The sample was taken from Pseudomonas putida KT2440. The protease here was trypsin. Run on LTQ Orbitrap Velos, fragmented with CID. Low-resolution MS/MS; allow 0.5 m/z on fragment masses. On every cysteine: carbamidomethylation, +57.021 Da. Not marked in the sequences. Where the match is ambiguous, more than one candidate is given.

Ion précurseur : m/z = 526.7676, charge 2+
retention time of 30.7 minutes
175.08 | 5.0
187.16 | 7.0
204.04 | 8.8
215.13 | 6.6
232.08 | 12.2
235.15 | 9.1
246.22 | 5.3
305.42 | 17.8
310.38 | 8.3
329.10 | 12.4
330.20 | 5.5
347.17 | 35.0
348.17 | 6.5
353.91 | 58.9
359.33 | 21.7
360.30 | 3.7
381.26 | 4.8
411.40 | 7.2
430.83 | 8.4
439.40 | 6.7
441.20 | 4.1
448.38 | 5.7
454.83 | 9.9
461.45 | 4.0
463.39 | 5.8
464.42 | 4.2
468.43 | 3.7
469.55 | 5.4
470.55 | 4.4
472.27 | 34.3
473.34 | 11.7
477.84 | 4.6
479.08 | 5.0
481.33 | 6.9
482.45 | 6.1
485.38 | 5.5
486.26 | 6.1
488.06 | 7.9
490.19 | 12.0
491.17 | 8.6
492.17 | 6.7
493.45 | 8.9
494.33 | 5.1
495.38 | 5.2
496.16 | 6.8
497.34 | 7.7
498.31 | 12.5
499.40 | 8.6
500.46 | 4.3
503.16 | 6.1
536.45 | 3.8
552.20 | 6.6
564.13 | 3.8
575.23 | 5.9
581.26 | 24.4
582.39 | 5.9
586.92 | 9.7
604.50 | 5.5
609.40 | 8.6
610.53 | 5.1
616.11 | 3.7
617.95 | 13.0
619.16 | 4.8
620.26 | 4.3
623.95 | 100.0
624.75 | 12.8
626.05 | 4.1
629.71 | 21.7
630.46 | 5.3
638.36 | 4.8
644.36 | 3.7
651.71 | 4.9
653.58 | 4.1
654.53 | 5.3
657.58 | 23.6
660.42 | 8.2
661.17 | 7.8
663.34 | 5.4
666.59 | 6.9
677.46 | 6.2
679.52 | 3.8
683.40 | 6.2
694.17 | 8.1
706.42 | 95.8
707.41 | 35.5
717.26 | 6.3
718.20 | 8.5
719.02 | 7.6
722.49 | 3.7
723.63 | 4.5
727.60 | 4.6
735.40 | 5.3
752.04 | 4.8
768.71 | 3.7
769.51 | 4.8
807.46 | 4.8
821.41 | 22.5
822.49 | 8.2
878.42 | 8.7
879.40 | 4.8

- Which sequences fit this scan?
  {"CADPHLLAR": "almost certain, 99%"}

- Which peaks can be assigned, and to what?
  175.08  y(1)
204.04  a(2)
232.08  b(2)
246.22  y(2)
305.42  y(5)^2+
329.10  b(3)-18
347.17  b(3)
353.91  y(6)^2+
359.33  y(3)
360.30  y(3) iso1
472.27  y(4)
473.34  y(4) iso1
581.26  b(5)
582.39  b(5) iso1
609.40  y(5)
694.17  b(6)
706.42  y(6)
707.41  y(6) iso1
807.46  b(7)
821.41  y(7)
822.49  y(7) iso1
878.42  b(8)
879.40  b(8) iso1

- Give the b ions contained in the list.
  b2, b3, b5, b6, b7 and b8.

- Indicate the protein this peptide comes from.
  Urease accessory protein UreE (ureE, Q88J03), residues 81 to 89.

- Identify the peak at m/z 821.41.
  Assignment for m/z 821.41: y(7), i.e. the last 7 residues (DPHLLAR), charge 1+.

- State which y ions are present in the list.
  y1, y2, y3, y4, y5, y6 and y7.